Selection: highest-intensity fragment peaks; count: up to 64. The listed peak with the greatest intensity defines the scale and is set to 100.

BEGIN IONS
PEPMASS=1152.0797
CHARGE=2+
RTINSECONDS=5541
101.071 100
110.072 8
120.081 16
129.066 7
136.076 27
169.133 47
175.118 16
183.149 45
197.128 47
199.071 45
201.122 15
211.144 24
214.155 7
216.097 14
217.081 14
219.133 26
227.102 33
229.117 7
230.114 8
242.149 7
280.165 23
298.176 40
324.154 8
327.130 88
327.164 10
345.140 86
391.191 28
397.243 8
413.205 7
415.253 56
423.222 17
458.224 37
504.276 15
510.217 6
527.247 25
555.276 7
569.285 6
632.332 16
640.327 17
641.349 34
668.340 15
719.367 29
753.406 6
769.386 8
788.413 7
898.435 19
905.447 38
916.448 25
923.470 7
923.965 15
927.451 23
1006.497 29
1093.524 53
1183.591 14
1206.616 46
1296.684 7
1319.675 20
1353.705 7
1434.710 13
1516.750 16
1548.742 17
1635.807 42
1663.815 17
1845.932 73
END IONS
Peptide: DTQLPISNDILSTWSQLSER, high, 99%
PTMs: none; Chemical formula: C99H159N27O36; Share of listed intensity explained: 68%; Cleavages seen: 15 of 19; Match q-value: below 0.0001; Observed mass: 2302.145 Da
Peak identities: 101.07 = immonium Q | 175.12 = y1 | 183.15 = LP-CO internal | 199.07 = b2-H2O | 201.12 = IS internal | 211.14 = LP internal | 214.16 = QL-CO internal | 216.10 = SQ internal | 217.08 = b2 | 229.12 = DI internal | 230.11 = TQ internal | 242.15 = QL internal | 280.17 = PIS-H2O internal | 298.18 = PIS internal | 327.13 = b3-H2O | 345.14 = b3 | 391.19 = y3 | 415.25 = ILST internal | 458.22 = b4 | 504.28 = y4 | 527.25 = PISND internal | 555.28 = b5 | 632.33 = y5 | 640.33 = PISNDI internal | 719.37 = y6 | 905.45 = y7 | 923.47 = y16 2+ | 923.97 = y16 2+ isotope | 1006.50 = y8 | 1093.52 = y9 | 1206.62 = y10 | 1434.71 = y12 | 1635.81 = y14 | 1845.93 = y16

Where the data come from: Source species: Drosophila melanogaster. Proteolysis: trypsin. MS/MS on Q Exactive, fragmentation by HCD.